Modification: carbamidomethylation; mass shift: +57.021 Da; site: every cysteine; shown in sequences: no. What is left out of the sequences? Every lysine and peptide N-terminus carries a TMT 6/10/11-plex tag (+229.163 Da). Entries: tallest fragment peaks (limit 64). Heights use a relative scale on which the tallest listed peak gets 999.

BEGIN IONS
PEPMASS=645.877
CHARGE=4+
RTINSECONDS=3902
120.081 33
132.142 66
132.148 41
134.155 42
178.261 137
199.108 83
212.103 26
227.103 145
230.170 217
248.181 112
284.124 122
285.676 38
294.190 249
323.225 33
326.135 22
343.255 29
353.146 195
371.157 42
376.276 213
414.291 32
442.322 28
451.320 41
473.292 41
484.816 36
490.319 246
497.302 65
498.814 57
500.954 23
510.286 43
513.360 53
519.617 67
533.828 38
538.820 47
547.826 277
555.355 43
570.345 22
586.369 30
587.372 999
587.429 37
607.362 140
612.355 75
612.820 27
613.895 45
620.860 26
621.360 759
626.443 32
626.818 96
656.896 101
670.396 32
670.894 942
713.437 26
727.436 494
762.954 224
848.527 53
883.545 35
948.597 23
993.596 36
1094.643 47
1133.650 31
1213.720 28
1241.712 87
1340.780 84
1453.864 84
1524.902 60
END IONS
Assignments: y1 at 376.28 | y2 at 490.32 | y3 at 587.37 | y3^2 at 294.19 | y10^2 at 620.86 | y11^2 at 670.40 | b1 at 587.43 | b4 at 993.60 | b4^2 at 497.30 | b5 at 1094.64 | b5^2 at 547.83 | b6 at 1241.71 | b6^2 at 621.36 | b7 at 1340.78 | b7^2 at 670.89 | b8 at 1453.86 | b8^2 at 727.44 | b9 at 1524.90 | b9^2 at 762.95 | y2-17 at 473.29 | y3-17 at 570.35 | y3-17^2 at 285.68 | b5-18^2 at 538.82 | b6-18^2 at 612.36 | a6 at 1213.72 | int. PE-28 at 199.11 | int. PN at 212.10 | int. PE at 227.10 | int. PEG at 284.12 | int. PEGS at 371.16 | imm. F at 120.08 | tag ion at 230.17
Match: KFMQTFVLAPEGSVPNK [99%]
Chemical formula: C111[13C]12H197N24[15N]3O30S
Calculated monoisotopic mass: 2579.4754 Da
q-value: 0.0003
Stretches of unproven order: F2-Q4, P10-V14

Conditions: Taxon: Cricetulus griseus. RIPA lysis, DTT/iodoacetamide, SP3 cleanup, on-bead trypsin digestion, TMT10plex labelling, pooling, basic reversed-phase fractionation into 24 fractions; nanoLC C18 90 min gradient, Orbitrap Fusion Lumos, data-dependent top-15 HCD MS2. Recorded for this sample: tmt channels: CHO-K1-IgG cells, CHL-YN-IgG cells, lung tissue (triplicates); fraction: 23. Digested with trypsin. Fragment spectra were generated by HCD and measured on Orbitrap Fusion Lumos.